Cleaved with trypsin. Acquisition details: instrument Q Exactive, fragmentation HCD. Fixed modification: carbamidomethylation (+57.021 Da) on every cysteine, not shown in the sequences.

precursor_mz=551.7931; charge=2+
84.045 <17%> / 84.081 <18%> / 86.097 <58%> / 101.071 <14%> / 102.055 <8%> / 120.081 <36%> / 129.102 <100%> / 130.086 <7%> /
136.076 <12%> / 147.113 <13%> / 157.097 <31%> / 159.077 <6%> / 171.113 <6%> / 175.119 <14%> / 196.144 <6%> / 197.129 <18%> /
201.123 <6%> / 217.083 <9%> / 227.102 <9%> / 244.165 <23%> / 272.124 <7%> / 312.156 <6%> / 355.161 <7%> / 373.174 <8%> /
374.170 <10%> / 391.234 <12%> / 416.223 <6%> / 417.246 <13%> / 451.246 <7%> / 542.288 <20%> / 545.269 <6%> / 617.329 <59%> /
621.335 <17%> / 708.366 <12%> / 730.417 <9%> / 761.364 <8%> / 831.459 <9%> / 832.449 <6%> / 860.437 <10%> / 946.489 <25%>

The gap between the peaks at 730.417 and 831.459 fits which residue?
For a gap of 101.042, the match is threonine (T), with residue mass 101.048.

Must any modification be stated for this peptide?
Modifications to report: none.

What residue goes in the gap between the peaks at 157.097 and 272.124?
Gap 115.027: aspartate (D), residue mass 115.027.

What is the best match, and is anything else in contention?
GVDTLPEFPK (prob. 99%)

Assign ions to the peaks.
ion	m/z
Imm-E-H2O	84.045
Imm-K-NH3	84.081
Imm-L/I	86.097
Imm-E	102.055
Imm-F	120.081
a_2	129.102
y_1-NH3	130.086
y_1	147.113
b_2	157.097
internal DT	217.083
internal PE	227.102
y_2	244.165
b_3	272.124
b_4-H2O	355.161
b_4	373.174
internal PEF	374.170
y_3	391.234
y_5	617.329
y_6	730.417
y_7	831.459
y_8	946.489

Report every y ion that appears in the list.
y1, y2, y3, y5, y6, y7 and y8.

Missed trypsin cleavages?
None.

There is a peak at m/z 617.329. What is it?
m/z 617.329 corresponds to y_5, i.e. the last 5 residues (PEFPK), charge 1+.

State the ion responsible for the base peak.
m/z 129.102 corresponds to a_2, i.e. the first 2 residues (GV), charge 1+, minus CO.